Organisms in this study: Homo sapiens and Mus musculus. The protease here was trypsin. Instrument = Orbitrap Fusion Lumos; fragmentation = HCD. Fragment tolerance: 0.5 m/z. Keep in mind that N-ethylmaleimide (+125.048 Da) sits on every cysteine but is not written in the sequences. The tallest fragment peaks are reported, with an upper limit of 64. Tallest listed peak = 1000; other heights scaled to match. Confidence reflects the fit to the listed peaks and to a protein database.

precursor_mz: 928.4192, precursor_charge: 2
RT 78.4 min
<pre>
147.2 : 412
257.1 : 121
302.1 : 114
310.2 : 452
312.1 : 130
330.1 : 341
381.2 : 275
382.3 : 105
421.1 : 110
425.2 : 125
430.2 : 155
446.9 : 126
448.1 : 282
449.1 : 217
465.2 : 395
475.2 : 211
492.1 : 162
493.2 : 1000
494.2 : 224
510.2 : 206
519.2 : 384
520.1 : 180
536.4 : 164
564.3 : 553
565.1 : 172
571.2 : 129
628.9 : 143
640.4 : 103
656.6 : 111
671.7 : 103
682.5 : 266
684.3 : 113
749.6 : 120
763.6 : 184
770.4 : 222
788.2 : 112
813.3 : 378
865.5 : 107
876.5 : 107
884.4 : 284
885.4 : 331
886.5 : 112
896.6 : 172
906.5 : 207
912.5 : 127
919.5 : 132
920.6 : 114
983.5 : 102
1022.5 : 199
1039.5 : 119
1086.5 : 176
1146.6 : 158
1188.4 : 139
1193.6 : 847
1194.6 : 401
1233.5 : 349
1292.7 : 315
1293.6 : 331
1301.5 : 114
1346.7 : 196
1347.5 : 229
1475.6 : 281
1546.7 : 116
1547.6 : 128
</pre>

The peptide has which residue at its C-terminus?
Lysine, i.e. K.

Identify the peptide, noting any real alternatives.
CTYAVGNHDFIEAYK
Confidence: very high, 99%

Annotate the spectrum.
y1 147.2; y2 310.2; y3 381.2; y4 510.2; y6 770.4; y7 885.4; y8 1022.5; y10 1193.6; y11 1292.7; y12++ 682.5; b2 330.1; b3 493.2; b4 564.3; b9 1086.5; b10 1233.5; b12 1475.6; b13 1546.7; b2-H2O 312.1; b3-H2O 475.2; a2 302.1; a3 465.2; b11 or y12-NH3 1346.7; precursor-H2O++ 919.5; b3 isotope 494.2; b4 isotope 565.1; y7 isotope 886.5; y10 isotope 1194.6; b13 isotope 1547.6

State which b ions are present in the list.
b2, b3, b4, b9, b10, b12 and b13.

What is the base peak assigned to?
That peak, m/z 493.2, is b3: the first 3 residues (CTY), charge 1+.

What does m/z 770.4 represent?
Identity of m/z 770.4: y6 - the last 6 residues (FIEAYK), charge 1+.

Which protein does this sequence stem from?
PCI domain-containing protein 2 (PCID2, Q5JVF3, Homo sapiens), residues 68 to 82; number of other genes with the same peptide: 1.